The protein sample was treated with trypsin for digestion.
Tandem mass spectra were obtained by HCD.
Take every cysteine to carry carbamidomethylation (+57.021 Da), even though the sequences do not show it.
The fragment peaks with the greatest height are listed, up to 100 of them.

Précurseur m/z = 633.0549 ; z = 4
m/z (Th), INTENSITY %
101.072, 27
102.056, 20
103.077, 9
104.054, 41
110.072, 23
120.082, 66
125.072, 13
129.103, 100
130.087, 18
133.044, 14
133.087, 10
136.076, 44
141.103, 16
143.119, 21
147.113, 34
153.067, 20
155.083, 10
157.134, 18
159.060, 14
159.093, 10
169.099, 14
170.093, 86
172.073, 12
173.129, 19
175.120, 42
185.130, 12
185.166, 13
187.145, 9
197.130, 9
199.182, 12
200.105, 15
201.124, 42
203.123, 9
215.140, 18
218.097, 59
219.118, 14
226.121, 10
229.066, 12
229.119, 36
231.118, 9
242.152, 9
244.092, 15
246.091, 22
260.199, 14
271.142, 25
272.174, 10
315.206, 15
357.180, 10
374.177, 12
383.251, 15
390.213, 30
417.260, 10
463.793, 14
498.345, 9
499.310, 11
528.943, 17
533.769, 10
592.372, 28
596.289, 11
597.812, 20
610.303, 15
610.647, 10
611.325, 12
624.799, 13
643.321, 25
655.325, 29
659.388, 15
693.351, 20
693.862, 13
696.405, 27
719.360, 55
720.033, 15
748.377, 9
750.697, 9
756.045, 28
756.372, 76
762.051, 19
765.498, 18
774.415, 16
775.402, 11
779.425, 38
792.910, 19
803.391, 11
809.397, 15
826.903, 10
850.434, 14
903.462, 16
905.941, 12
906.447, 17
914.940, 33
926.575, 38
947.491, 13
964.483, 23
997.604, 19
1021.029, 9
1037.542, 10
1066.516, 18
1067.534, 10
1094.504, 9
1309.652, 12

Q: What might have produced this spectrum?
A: NMQDLVEDFKN(+0.98)KYEDEINKR
Estimated probability: 0.99

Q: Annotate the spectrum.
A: F immonium = 120.082 | a2 = 218.097 | y17 3+ = 719.360 | Y immonium = 136.076 | y1 = 175.120 | M immonium = 104.054 | y14 2+ = 914.940 | y10 2+ = 655.325 | Q immonium = 101.072 | y15 3+ = 643.321 | y15 2+ = 964.483 | b2 = 246.091 | E immonium = 102.056 | y9 2+ = 597.812 | y18 3+ = 762.051 | y12 2+ = 792.910 | y8 = 1066.516 | y14-NH3 2+ = 906.447 | y12 3+ = 528.943 | y7 = 903.462 | y6 = 774.415 | y5 = 659.388 | y14 3+ = 610.303 | y13 2+ = 850.434 | y10 = 1309.652 | y14-H2O 2+ = 905.941 | b2-NH3 = 229.066 | int QDL = 357.180 | y8 2+ = 533.769 | y3 = 417.260 | y16 2+ = 1021.029

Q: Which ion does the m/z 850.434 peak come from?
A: The peak at m/z 850.434 comes from y13 2+, that is, the last 13 residues (DFKNKYEDEINKR), charge 2+.

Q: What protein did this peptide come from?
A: Keratin, type II cytoskeletal 5 (KRT5, P13647), residues 246 to 265.

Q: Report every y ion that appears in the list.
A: y1, y3, y5, y6, y7, y8, y9, y10, y12, y13, y14, y15, y16, y17 and y18.

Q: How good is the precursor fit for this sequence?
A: Against the calculated m/z of 633.0536, the error is +2.0 ppm.